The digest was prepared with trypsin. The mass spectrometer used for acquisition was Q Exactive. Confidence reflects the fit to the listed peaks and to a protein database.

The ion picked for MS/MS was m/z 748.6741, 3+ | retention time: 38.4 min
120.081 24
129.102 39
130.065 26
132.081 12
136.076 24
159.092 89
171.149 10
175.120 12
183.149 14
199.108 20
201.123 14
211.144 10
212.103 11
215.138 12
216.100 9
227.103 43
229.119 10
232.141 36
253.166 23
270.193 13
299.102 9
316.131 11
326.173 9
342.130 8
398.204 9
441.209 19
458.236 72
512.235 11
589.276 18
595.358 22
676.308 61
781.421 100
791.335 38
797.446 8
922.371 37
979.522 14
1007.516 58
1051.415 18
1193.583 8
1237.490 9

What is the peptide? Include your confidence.
IRPLDADPEWEMDSMPEGR, probability 0.99

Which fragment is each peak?
175.120,y1
232.141,y2
458.236,y4
589.276,y5
676.308,y6
791.335,y7
922.371,y8
1051.415,y9
1237.490,y10
270.193,b2
595.358,b5
781.421,b7
1007.516,b9
441.209,y4-NH3
253.166,b2-NH3
979.522,a9
183.149,internal PL-CO
199.108,internal PE-CO
201.123,internal LD-CO
211.144,internal PL
227.103,internal PE
229.119,internal LD
316.131,internal EW
326.173,internal PLD
342.130,internal DPE
512.235,internal PLDAD
159.092,imm W

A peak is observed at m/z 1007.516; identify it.
The peak at m/z 1007.516 belongs to b9, i.e. the first 9 residues (IRPLDADPE), charge 1+.

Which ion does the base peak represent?
It is b7 at m/z 781.421: the first 7 residues (IRPLDAD), charge 1+.

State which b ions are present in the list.
b2, b5, b7 and b9.

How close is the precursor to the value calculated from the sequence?
By calculation the m/z is 748.6735, which means an error of +0.8 ppm.